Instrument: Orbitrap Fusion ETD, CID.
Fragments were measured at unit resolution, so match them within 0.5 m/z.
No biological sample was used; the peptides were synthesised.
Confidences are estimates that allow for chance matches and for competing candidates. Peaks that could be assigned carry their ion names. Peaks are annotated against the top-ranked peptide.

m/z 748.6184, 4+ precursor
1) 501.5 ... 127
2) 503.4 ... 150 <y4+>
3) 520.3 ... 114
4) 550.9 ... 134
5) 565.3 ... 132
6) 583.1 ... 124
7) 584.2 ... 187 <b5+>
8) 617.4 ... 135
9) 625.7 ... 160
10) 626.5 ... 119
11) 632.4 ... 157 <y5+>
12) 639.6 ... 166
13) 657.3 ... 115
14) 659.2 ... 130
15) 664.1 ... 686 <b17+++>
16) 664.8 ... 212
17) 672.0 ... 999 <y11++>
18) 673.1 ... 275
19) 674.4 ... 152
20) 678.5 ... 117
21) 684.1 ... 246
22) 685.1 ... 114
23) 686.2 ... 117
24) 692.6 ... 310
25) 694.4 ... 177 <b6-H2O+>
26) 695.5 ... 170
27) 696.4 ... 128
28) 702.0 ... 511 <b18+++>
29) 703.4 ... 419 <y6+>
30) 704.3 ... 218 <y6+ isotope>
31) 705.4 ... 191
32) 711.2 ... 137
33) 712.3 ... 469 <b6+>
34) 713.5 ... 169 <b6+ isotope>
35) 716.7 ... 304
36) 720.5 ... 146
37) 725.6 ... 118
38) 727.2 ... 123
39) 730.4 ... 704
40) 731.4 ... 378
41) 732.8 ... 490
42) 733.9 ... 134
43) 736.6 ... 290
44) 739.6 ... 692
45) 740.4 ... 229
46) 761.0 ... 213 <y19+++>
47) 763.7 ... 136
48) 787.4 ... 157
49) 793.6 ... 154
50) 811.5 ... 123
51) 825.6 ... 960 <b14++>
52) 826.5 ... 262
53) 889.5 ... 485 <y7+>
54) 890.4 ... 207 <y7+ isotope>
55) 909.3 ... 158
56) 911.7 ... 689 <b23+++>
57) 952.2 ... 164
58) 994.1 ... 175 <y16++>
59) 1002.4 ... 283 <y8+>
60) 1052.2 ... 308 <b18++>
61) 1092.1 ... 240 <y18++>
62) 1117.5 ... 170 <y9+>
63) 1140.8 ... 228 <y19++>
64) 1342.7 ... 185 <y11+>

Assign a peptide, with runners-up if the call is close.
HEM[Oxidation]VAKPPVIC[Carbamidomethyl]SHFPQDLWAEQDIK - 0.99

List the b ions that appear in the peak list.
b5, b6, b14, b17, b18 and b23.

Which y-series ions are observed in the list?
y4, y5, y6, y7, y8, y9, y11, y16, y18 and y19.